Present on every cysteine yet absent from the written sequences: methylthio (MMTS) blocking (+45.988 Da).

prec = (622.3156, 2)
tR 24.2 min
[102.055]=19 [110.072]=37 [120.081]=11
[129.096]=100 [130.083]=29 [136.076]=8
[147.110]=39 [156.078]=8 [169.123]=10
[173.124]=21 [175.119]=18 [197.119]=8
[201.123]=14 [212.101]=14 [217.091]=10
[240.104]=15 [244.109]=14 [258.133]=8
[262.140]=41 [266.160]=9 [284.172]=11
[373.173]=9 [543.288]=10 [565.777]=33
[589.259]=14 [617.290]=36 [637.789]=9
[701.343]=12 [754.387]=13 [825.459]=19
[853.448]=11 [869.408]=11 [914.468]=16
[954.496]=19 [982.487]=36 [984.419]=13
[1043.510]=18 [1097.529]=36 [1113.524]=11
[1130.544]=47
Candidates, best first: {"ISEGRPNVEDK": "99%"}
Mods: none
Calculated monoisotopic mass: 1242.6204 Da
Mass error: -3.0 ppm
Bond coverage: 8 of 10
Protein: Carbamoyl phosphate synthase large chain (carB, Q9PIL7)
Precursor neutral mass: 1242.617 Da
Order taken from the database: G4-R5, P6-N7
Identified fragments: y1+ at 147.110 | y2+ at 262.140 | y6+ at 701.343 | y8+ at 914.468 | y9+ at 1043.510 | y10+ at 1130.544 | y10++ at 565.777 | b2+ at 201.123 | b5+ at 543.288 | b7+ at 754.387 | b8+ at 853.448 | b9+ at 982.487 | b10+ at 1097.529 | y3-H2O+ at 373.173 | y10-NH3+ at 1113.524 | a8+ at 825.459 | a9+ at 954.496 | int. PN at 212.101 | Imm-E at 102.055

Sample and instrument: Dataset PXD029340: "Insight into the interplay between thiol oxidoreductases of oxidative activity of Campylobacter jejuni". The sample was sourced from Campylobacter jejuni subsp. jejuni 81116. The protein sample was treated with trypsin for digestion. Data acquired on Q Exactive.